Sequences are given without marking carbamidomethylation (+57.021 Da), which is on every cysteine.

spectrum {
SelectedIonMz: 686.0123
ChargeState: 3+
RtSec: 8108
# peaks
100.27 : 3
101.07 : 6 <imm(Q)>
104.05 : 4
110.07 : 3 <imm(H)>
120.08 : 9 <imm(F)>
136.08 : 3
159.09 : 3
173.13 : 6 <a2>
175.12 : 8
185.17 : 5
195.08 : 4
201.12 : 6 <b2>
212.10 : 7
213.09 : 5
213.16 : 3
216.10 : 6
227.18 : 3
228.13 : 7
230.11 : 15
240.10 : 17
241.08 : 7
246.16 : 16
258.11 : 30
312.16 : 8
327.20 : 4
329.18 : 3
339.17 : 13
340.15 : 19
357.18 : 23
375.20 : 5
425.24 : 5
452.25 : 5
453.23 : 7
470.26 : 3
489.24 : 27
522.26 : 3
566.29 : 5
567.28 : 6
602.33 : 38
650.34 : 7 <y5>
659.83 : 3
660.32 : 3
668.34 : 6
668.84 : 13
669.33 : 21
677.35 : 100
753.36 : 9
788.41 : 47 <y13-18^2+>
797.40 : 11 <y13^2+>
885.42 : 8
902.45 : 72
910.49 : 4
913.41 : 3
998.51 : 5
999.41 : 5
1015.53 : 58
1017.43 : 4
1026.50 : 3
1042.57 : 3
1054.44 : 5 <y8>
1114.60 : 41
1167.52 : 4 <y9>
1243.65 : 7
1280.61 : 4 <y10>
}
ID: LSDFSLIIIDECHHTQK (prob. 90%)
Monoisotopic mass: 2055.0095 Da | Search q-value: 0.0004 | Measured neutral mass: 2055.015 Da
Apparently also in the isolation window: QEVLNWLNEAR, charge 2, m/z 686.35; its peaks: y1 175.12, y2 246.16, b2 258.11, b3 357.18, y3 375.20, b4 470.26, y4 489.24, y5 602.33, y7 902.45, y8 1015.53, y9 1114.60, y10 1243.65

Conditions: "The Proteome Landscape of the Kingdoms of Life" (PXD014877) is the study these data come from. Conditions of this sample: organism: Gallus gallus; fraction: high-pH fraction 7. Digest: trypsin. Note that the data were acquired on Q Exactive with HCD fragmentation.